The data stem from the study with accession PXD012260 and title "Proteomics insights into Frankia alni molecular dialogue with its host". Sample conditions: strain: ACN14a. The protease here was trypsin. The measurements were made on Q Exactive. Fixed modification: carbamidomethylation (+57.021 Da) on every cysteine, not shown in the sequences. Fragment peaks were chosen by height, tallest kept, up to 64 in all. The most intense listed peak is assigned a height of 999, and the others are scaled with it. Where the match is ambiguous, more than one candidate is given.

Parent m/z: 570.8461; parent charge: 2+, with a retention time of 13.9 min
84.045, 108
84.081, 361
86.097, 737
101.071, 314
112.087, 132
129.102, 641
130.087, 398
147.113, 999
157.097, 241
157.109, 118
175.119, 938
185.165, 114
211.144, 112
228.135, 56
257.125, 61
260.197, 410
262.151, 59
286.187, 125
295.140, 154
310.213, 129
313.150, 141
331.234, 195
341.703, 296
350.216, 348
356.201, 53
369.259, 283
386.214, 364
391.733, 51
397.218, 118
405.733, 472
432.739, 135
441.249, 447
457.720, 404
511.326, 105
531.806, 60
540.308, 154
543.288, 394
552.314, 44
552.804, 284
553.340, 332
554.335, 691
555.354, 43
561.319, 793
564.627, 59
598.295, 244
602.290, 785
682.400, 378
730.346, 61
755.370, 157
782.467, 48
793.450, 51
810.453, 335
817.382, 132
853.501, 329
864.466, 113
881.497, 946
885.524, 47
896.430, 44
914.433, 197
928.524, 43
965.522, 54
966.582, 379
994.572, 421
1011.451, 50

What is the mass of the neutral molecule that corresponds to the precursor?
In daltons, 1139.678, from (m/z − 1.00728) × 2.

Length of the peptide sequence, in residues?
10 residues in total.

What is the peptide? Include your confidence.
RVIGQQQAIK [0.99]

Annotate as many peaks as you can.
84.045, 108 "immonium Q-17"
84.081, 361 "immonium K-17"
86.097, 737 "immonium L/I"
101.071, 314 "immonium Q"
112.087, 132 "immonium R-17"
129.102, 641 "y1-18"
130.087, 398 "y1-17"
147.113, 999 "y1"
157.097, 241 "?"
157.109, 118 "?"
175.119, 938 "?"
185.165, 114 "?"
211.144, 112 "?"
228.135, 56 "?"
257.125, 61 "internal-QQ"
260.197, 410 "y2"
262.151, 59 "?"
286.187, 125 "?"
295.140, 154 "?"
310.213, 129 "?"
313.150, 141 "?"
331.234, 195 "y3"
341.703, 296 "b6^2"
350.216, 348 "?"
356.201, 53 "?"
369.259, 283 "b3"
386.214, 364 "?"
391.733, 51 "?"
397.218, 118 "b7-17^2"
405.733, 472 "b7^2"
432.739, 135 "b8-17^2"
441.249, 447 "b8^2"
457.720, 404 "?"
511.326, 105 "?"
531.806, 60 "?"
540.308, 154 "?"
543.288, 394 "?"
552.314, 44 "?"
552.804, 284 "?"
553.340, 332 "?"
554.335, 691 "b5"
555.354, 43 "?"
561.319, 793 "?"
564.627, 59 "?"
598.295, 244 "?"
602.290, 785 "?"
682.400, 378 "b6"
730.346, 61 "?"
755.370, 157 "?"
782.467, 48 "a7"
793.450, 51 "?"
810.453, 335 "b7"
817.382, 132 "?"
853.501, 329 "a8"
864.466, 113 "b8-17"
881.497, 946 "b8"
885.524, 47 "y8"
896.430, 44 "?"
914.433, 197 "?"
928.524, 43 "?"
965.522, 54 "?"
966.582, 379 "a9"
994.572, 421 "b9"
1011.451, 50 "?"